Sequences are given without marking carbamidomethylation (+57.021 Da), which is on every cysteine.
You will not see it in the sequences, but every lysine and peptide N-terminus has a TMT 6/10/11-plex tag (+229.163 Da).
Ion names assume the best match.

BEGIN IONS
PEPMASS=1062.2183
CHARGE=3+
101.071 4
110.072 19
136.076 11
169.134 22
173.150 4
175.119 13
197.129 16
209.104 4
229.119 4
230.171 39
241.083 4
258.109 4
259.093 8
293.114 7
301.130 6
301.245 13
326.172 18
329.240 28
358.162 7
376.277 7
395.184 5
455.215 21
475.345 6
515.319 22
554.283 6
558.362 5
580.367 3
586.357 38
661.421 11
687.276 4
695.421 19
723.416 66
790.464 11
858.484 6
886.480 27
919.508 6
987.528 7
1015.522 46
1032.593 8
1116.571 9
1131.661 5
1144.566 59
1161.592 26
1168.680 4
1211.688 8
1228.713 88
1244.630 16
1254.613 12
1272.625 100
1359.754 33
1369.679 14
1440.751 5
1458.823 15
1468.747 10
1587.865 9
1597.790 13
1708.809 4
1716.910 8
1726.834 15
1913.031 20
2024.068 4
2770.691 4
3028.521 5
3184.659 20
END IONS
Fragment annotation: y1 = 175.119, y3 = 661.421, y4 = 790.464, y5 = 919.508, y6 = 1032.593, y7 = 1131.661, y8 = 1228.713, y9 = 1359.754, y10 = 1458.823, y11 = 1587.865, y12 = 1716.910, y14 = 1913.031, b1 = 329.240, b2 = 515.319, b3 = 586.357, b4 = 723.416, b5 = 886.480, b6 = 1015.522, b7 = 1144.566, b8 = 1272.625, b9 = 1369.679, b10 = 1468.747, b11 = 1597.790, b12 = 1726.834, y8-NH3 = 1211.688, y15-NH3 = 2024.068, b8-H2O = 1254.613, b12-H2O = 1708.809, a1 = 301.245, a3 = 558.362, a4 = 695.421, a5 = 858.484, a6 = 987.528, a7 = 1116.571, a8 = 1244.630, a10 = 1440.751, prec = 3184.659, int PV-CO = 169.134, int PV = 197.129, int AH = 209.104, int VE = 229.119, int EE-H2O = 241.083, int EQ = 258.109, int EE = 259.093, int YE = 293.114, int HY = 301.130, int PVE = 326.172, int VEE = 358.162, int WAH = 395.184, int PVEE = 455.215, int PVEEV = 554.283, immonium Q = 101.071, immonium H = 110.072, immonium Y = 136.076, cleaved tag = 230.171
Matches: {"VWAHYEEQPVEEVMPVLEEKER": 0.99}
Mods: only the fixed ones | Chemical formula: C138[13C]8H224N32[15N]2O43S | Theoretical neutral mass: 3183.6316 Da | Precursor mass error: +0.5 ppm | Matched intensity: 94% | Cleavages seen: 20 of 21 | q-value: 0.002 | Taxon: Homo sapiens | Measured neutral mass: 3183.633 Da | Order taken from the database: K20-E21

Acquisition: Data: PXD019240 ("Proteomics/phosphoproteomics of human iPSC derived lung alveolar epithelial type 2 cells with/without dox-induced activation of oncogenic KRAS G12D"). Origin (species): Homo sapiens. Sample details: strain: iPSC line with NKX2-1 GFP and SFTPC tdTomato reporters; material: iPSC-derived alveolar epithelial type 2 cells; genotype: doxycycline-inducible KRAS G12D in AAVS1; extract: whole proteome; tmt mix: doxycycline vs vehicle. Proteins were proteolysed with trypsin. Acquisition was done on Q Exactive HF-X. These are deconvoluted peaks, so an ion of higher charge, the precursor included, can appear at its 1+ m/z.